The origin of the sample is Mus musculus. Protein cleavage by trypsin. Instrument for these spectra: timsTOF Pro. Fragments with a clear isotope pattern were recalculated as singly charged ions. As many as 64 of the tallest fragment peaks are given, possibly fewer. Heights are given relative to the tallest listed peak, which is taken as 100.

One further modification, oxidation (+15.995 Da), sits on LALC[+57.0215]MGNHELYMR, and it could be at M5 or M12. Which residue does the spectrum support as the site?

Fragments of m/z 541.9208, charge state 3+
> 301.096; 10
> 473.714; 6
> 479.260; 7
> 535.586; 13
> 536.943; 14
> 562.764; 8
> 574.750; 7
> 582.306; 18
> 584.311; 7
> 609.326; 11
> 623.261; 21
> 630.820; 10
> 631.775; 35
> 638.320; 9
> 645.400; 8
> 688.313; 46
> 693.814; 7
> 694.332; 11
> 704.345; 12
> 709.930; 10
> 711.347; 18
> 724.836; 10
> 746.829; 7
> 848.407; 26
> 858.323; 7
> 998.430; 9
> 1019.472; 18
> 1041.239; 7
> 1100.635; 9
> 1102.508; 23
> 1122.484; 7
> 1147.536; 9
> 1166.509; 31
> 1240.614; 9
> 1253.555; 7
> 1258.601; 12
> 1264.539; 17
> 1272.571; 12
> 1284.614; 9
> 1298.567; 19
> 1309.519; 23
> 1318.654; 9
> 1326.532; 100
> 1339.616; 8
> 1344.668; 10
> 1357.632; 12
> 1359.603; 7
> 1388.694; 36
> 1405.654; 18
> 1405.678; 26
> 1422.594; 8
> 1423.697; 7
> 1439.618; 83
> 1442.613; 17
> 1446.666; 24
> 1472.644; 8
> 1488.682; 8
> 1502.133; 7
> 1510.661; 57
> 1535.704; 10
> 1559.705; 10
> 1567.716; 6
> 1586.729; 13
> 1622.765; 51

M5 is the modified position, so the peptide reads LALC[+57.0215]M[+15.9949]GNHELYMR. The ion evidence from y5 at 711.347, y6 at 848.407 and y8 at 1019.472 matches a modified M5 and not a modification on M12.

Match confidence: 99%
Peak annotations: {"574.750": "y9-H2O²⁺", "582.306": "y4", "711.347": "y5", "746.829": "y12-H2O²⁺", "848.407": "y6", "1019.472": "y8", "1102.508": "y9-CH4SO", "1166.509": "y9", "1309.519": "y10-NH3", "1326.532": "y10", "1422.594": "y11-NH3", "1439.618": "y11", "1446.666": "y12-CH4SO", "1510.661": "y12"}